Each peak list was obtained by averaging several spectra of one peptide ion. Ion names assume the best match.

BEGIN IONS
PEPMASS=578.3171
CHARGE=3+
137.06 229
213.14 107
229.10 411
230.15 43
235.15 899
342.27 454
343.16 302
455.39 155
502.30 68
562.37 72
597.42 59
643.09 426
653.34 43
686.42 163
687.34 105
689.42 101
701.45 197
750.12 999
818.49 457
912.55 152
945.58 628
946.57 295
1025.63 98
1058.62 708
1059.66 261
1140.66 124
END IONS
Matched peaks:
- 945.58: y8
- 1058.62: y9 +L
- 643.09: y11^2+ +LI
- 750.12: y13^2+ +VD
- 235.15: b2 +AY
- 562.37: b5 +VDL
- 946.57: y8 M+1
- 1059.66: y9 M+1
Ranked matches:
1. AYVDLILKPSEEDLK - 0.90
PTMs: none | Chemical formula: C79H129N17O26 | Theoretical neutral mass: 1731.9295 Da | Bonds covered: 5 of 14

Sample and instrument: The sample analysed here came from Zea mays. Fragmentation mode: HCD. The fragment scans are low resolution (about ±0.5 m/z).